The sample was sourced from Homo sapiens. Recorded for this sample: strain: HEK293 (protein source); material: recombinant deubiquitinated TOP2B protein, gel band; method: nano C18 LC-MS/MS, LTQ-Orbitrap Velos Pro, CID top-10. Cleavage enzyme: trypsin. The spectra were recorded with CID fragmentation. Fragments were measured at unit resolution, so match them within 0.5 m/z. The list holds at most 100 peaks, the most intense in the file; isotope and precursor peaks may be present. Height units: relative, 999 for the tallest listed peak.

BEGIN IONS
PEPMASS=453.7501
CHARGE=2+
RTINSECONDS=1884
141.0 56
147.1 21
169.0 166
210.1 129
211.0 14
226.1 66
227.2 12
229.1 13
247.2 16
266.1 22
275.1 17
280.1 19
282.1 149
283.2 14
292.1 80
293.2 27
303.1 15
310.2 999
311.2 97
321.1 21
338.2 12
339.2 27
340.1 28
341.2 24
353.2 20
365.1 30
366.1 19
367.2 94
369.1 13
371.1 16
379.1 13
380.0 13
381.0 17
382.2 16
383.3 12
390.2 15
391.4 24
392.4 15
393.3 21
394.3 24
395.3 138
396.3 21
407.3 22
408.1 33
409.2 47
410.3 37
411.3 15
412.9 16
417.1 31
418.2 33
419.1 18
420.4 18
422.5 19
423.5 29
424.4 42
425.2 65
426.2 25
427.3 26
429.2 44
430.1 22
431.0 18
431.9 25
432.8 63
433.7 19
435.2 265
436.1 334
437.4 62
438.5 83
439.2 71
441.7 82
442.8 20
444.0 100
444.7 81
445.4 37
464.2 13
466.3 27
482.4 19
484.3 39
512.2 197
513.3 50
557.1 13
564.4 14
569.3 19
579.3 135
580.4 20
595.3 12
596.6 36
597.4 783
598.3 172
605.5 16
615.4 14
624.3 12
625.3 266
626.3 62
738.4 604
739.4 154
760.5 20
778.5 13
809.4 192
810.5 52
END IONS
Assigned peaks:
147.1 y1 +K
310.2 y2 +Y
425.2 y3 +D
512.2 y4 +S
625.3 y5 +I
738.4 y6 +L
809.4 y7 +A
169.0 b2 +PA
282.1 b3 +L
395.3 b4 +I
597.4 b6 +SD
760.5 b7 +Y
292.1 y2-H2O
408.1 y3-NH3
579.3 b6-H2O
141.0 a2
367.2 a4
444.7 p-H2O^2
396.3 b4 13C
426.2 y3 13C
513.3 y4 13C
580.4 b6-H2O 13C
598.3 b6 13C
626.3 y5 13C
739.4 y6 13C
810.5 y7 13C
Matches:
* PALISDYK (very high, 99%)
PTMs: none
Formula: C42H67N9O13
Intensity explained: 63%
Cleavages seen: 7 of 7
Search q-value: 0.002
Protein match: DNA topoisomerase 2-beta (TOP2B, Q02880)
Protein's organism: Homo sapiens
Precursor neutral mass: 905.486 Da
Order not fixed by the main ion series: none